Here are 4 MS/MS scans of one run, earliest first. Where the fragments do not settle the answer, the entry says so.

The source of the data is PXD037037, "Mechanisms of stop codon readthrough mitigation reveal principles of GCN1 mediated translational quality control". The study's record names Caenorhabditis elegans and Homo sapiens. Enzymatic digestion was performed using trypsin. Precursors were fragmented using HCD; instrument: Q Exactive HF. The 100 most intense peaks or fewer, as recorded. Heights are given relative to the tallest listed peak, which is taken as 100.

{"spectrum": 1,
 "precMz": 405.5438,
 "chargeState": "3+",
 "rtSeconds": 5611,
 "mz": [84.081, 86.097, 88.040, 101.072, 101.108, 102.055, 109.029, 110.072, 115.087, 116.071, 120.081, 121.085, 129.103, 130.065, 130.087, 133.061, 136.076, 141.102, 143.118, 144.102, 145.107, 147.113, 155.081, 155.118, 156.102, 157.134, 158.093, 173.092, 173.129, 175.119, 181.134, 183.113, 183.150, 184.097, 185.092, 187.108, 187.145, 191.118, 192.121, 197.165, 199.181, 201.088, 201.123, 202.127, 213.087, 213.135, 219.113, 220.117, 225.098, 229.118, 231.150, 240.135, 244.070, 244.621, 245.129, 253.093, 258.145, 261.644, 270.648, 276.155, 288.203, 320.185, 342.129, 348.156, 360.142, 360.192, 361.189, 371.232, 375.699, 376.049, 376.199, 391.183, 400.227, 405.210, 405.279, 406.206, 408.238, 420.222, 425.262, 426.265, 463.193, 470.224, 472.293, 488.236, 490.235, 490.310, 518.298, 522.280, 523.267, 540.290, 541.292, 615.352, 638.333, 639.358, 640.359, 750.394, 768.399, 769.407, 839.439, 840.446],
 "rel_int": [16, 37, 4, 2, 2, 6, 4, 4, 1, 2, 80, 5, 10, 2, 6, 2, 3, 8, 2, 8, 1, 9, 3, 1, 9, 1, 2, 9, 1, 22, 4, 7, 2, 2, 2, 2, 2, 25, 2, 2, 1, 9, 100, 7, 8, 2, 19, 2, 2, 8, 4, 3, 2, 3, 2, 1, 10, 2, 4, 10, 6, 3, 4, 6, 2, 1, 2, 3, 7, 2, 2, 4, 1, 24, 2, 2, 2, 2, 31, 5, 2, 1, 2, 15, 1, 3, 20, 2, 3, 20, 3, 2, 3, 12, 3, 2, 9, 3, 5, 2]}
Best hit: DIFAEVN[Deamidated]HIR - confident
Modified residues: deamidation on N7 | Calculated monoisotopic mass: 1213.6091 Da | Matched intensity: 65% | Backbone bonds with an ion: 8 of 9 | Observed mass: 1213.610 Da
Explained peaks: 175.119 = y_1, 288.203 = y_2, 425.262 = y_3, 213.135 = y_3²⁺, 540.290 = y_4, 270.648 = y_4²⁺, 639.358 = y_5, 320.185 = y_5²⁺, 768.399 = y_6, 839.439 = y_7, 420.222 = y_7²⁺, 229.118 = b_2, 158.093 = y_1-NH3, 408.238 = y_3-NH3, 522.280 = y_4-H2O, 523.267 = y_4-NH3, 750.394 = y_6-H2O, 375.699 = y_6-H2O²⁺, 88.040 = a_1, 201.123 = a_2, 173.092 = internal-AE-CO, 191.118 = internal-FA-CO, 201.088 = internal-AE, 219.113 = internal-FA, 225.098 = internal-N[Deamidated]H-CO, 253.093 = internal-N[Deamidated]H, 348.156 = internal-FAE, 86.097 = imm. L/I, 102.055 = imm. E, 110.072 = imm. H, 120.081 = imm. F, 121.085 = imm. F isotope, 192.121 = internal-FA-CO isotope, 202.127 = a_2 isotope, 220.117 = internal-FA isotope, 376.199 = y_6-H2O²⁺ isotope, 426.265 = y_3 isotope, 541.292 = y_4 isotope, 640.359 = y_5 isotope, 769.407 = y_6 isotope, 840.446 = y_7 isotope

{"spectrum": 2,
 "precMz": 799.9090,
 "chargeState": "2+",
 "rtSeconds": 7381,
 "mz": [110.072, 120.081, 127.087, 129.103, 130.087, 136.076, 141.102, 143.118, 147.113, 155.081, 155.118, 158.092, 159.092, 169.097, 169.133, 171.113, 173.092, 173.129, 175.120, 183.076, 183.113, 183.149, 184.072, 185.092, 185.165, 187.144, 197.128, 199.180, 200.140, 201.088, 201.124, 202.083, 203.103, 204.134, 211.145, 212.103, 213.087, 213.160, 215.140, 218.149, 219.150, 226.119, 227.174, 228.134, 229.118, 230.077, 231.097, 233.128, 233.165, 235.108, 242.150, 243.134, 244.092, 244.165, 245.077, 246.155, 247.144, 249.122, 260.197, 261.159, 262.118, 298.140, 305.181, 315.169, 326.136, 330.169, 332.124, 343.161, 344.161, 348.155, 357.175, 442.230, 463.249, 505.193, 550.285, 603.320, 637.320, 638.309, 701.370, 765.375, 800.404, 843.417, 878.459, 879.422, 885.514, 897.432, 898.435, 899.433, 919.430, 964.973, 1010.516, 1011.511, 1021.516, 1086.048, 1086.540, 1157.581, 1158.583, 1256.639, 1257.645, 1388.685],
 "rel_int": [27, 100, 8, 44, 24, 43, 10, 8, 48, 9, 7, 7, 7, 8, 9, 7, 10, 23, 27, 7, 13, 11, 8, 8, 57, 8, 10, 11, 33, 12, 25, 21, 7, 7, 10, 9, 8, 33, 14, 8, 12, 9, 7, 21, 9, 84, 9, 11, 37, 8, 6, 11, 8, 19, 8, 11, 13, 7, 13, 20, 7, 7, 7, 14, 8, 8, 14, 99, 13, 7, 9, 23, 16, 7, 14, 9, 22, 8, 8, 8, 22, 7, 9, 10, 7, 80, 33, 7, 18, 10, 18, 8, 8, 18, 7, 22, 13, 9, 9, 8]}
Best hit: NDIVFLPYSSGTTGK - confident
Modified residues: none | Calculated monoisotopic mass: 1597.7988 Da | Matched intensity: 61% | Backbone bonds with an ion: 11 of 14 | Observed mass: 1597.803 Da
Explained peaks: 147.113 = y_1, 204.134 = y_2, 305.181 = y_3, 463.249 = y_5, 550.285 = y_6, 637.320 = y_7, 897.432 = y_9, 1010.516 = y_10, 1157.581 = y_11, 1256.639 = y_12, 230.077 = b_2, 343.161 = b_3, 442.230 = b_4, 129.103 = y_1-H2O, 130.087 = y_1-NH3, 879.422 = y_9-H2O, 326.136 = b_3-NH3, 202.083 = a_2, 315.169 = a_3, 183.149 = internal-LP-CO, 185.092 = internal-TT-H2O, 185.165 = internal-IV-CO, 201.124 = internal-DI-CO, 203.103 = internal-TT, 211.145 = internal-LP, 213.160 = internal-IV, 219.150 = internal-VF-CO, 229.118 = internal-DI, 233.165 = internal-FL-CO, 247.144 = internal-VF, 261.159 = internal-FL, 348.155 = internal-PYS, 120.081 = imm. F, 136.076 = imm. Y, 898.435 = y_9 isotope, 899.433 = y_9 2nd isotope, 1011.511 = y_10 isotope, 1158.583 = y_11 isotope, 1257.645 = y_12 isotope

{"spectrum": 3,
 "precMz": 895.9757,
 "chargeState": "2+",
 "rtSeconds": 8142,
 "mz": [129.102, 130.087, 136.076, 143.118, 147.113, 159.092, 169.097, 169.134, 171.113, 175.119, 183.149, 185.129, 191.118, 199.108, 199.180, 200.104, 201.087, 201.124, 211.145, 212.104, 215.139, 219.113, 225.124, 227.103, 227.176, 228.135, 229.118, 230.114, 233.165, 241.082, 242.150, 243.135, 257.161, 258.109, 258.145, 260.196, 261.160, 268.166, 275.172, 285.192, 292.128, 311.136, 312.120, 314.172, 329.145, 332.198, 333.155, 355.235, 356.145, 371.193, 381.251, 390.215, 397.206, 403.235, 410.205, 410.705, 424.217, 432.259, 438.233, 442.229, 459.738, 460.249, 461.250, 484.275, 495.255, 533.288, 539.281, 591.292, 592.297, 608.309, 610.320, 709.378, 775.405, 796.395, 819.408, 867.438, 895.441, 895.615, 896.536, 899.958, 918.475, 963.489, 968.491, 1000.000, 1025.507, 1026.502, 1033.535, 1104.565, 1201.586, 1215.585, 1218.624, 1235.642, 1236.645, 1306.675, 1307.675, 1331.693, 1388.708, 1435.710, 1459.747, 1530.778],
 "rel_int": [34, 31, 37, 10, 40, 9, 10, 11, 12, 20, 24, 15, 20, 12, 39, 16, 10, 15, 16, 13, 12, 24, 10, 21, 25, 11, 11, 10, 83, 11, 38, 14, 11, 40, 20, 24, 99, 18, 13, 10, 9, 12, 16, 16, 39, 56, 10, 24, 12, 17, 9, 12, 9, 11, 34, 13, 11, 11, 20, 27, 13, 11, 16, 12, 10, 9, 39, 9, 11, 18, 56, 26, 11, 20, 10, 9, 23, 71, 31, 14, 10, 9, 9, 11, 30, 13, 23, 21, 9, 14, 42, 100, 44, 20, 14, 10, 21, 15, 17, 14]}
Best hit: FLAAGLNAD[Dehydrated]NLVATYQK - fairly confident
Modified residues: dehydration on D9 | Calculated monoisotopic mass: 1789.9363 Da | Matched intensity: 48% | Backbone bonds with an ion: 13 of 16 | Observed mass: 1789.937 Da
Explained peaks: 147.113 = y_1, 275.172 = y_2, 438.233 = y_3, 539.281 = y_4, 610.320 = y_5, 709.378 = y_6, 1033.535 = y_9, 1104.565 = y_10, 1218.624 = y_11, 1331.693 = y_12, 1388.708 = y_13, 1459.747 = y_14, 1530.778 = y_15, 261.160 = b_2, 332.198 = b_3, 403.235 = b_4, 460.249 = b_5, 129.102 = y_1-H2O, 130.087 = y_1-NH3, 257.161 = y_2-H2O, 258.145 = y_2-NH3, 592.297 = y_5-H2O, 1201.586 = y_11-NH3, 1235.642 = b_13-NH3, 233.165 = a_2, 432.259 = a_5, 143.118 = internal-GL-CO, 171.113 = internal-GL, 185.129 = internal-LA, 200.104 = internal-AAG, 228.135 = internal-LN, 242.150 = internal-AGL, 292.128 = internal-YQ, 424.217 = internal-D[Dehydrated]NLV, 136.076 = imm. Y, 1236.645 = b_13-NH3 isotope

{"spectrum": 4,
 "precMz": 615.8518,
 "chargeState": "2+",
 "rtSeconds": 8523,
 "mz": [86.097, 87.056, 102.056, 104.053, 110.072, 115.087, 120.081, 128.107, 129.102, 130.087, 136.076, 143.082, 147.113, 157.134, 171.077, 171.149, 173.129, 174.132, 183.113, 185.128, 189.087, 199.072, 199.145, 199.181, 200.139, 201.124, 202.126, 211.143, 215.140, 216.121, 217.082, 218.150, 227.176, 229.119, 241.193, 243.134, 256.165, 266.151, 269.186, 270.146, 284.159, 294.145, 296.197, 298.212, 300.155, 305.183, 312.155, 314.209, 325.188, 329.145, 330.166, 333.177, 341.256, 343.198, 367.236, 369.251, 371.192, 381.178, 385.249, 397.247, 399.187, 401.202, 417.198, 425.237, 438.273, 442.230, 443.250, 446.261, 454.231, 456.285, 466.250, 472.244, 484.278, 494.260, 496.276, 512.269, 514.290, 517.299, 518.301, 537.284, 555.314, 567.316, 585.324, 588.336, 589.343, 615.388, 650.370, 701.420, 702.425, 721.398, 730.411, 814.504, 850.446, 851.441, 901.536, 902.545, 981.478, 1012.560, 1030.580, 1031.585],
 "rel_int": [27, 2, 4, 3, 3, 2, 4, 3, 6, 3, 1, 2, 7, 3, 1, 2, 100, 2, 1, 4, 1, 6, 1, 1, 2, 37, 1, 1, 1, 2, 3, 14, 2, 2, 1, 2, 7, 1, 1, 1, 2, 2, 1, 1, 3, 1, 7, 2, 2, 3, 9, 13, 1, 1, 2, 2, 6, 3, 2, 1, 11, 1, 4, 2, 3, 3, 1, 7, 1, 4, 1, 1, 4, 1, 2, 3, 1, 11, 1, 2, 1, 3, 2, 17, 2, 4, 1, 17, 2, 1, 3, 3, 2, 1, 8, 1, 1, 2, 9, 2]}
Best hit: TISKSASASHIK via the M+1 peak - tentative; alternatively DLTILNSIDVK - doubtful
Observed mass: 1229.689 Da (M+1 peak)
Explained peaks, assuming the first: 147.113 = y_1, 215.140 = b_2, 517.299 = b_5, 588.336 = b_6, 129.102 = y_1-H2O, 130.087 = y_1-NH3, 284.159 = b_3-H2O, 86.097 = imm. L/I, 110.072 = imm. H, 518.301 = b_5 isotope, 589.343 = b_6 isotope